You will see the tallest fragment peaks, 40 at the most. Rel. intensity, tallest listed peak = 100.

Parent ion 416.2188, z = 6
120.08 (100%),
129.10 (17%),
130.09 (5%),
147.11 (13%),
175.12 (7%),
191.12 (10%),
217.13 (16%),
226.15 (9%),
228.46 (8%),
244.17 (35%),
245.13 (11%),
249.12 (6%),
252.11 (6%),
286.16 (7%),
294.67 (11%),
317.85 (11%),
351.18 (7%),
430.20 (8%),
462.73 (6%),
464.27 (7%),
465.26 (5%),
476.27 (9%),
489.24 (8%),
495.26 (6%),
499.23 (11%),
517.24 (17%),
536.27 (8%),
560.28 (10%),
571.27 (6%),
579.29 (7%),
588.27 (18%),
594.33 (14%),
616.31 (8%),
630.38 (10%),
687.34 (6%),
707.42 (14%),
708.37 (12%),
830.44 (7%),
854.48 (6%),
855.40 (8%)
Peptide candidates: {"VTRDGSAFEDGLRHPFIVNHPK": "high"}
Formula: C111H170N34O32
Calculated mass: 2491.2720 Da
Bonds covered: 10 of 21
Source protein: Double-stranded RNA-specific adenosine deaminase (ADAR, P55265)
Neutral mass: 2491.269 Da
Peak identities: 120.08 [immonium F], 244.17 [y2], 129.10 [y1-H2O], 217.13 [internal-PF-CO], 594.33 [y5], 707.42 [y6], 147.11 [y1], 245.13 [internal-PF], 317.85 [y8^3], 191.12 [y3^2], 476.27 [y8^2], 226.15 [y2-H2O], 430.20 [internal-TRDG], 616.31 [b6], 351.18 [internal-VNH], 495.26 [y4], 687.34 [b7], 252.11 [internal-NH], 854.48 [y7], 130.09 [y1-NH3]

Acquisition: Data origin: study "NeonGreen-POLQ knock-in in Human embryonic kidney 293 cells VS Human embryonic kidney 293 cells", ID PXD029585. The sample was taken from Homo sapiens. The sample: strain: HEK-293T; material: nuclear extract; extract: mNeonGreen-Trap immunoprecipitation. The proteins had been digested by trypsin. Tandem mass spectra were obtained on Orbitrap Exploris 480 by means of HCD fragmentation.